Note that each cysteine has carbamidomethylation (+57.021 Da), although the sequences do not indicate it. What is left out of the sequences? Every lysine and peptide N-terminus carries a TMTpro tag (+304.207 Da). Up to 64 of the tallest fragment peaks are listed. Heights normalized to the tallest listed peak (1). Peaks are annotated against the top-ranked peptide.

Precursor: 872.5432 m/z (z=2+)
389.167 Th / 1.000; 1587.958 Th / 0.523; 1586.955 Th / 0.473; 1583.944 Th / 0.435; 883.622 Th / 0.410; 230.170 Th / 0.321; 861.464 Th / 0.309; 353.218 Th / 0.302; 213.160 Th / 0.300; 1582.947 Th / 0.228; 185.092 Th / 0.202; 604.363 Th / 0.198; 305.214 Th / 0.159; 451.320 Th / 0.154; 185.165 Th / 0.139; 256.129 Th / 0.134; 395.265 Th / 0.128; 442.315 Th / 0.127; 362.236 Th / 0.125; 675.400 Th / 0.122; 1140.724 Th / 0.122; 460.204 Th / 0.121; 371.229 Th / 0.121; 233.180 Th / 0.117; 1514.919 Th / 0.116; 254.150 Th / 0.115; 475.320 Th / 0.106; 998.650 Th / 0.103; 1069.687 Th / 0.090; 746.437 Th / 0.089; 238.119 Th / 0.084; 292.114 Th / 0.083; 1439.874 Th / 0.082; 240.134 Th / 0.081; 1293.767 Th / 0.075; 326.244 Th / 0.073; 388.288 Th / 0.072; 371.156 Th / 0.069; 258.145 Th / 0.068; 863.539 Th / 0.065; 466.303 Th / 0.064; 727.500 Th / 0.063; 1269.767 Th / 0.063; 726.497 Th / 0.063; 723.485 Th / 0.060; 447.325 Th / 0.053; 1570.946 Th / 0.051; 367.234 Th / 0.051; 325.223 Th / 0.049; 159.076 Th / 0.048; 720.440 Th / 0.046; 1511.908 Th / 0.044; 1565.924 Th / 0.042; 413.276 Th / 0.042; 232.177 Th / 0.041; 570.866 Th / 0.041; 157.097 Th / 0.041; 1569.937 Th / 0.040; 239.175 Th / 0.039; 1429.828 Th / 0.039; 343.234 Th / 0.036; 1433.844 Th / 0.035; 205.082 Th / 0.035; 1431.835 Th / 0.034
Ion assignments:
* 451.320 = y1 +K
* 883.622 = y2 +K
* 998.650 = y3 +D
* 1069.687 = y4 +A
* 1140.724 = y5 +A
* 570.866 = y5^2
* 1269.767 = y6 +E
* 362.236 = b1 +G
* 475.320 = b2 +L
* 604.363 = b3 +E
* 675.400 = b4 +A
* 746.437 = b5 +A
* 861.464 = b6 +D
* 1293.767 = b7 +K
* 447.325 = a2
* 863.539 = precursor-H2O^2
* 305.214 = cleaved tag
Potential peptides:
1) GLEAADKK | 0.99
Theoretical neutral mass: 1743.0712 Da | Explained intensity: 26% | Cleavages seen: 7 of 7 | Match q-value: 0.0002 | From protein: 17S U2 SnRNP complex component HTATSF1 (HTATSF1, O43719) | Organism: Homo sapiens | Precursor neutral mass: 1743.072 Da

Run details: Sample conditions: organism: Homo sapiens; influenza A virus; strain: A549; material: cells; fraction: F14. Proteins were cut into peptides with trypsin. Fragmentation: HCD.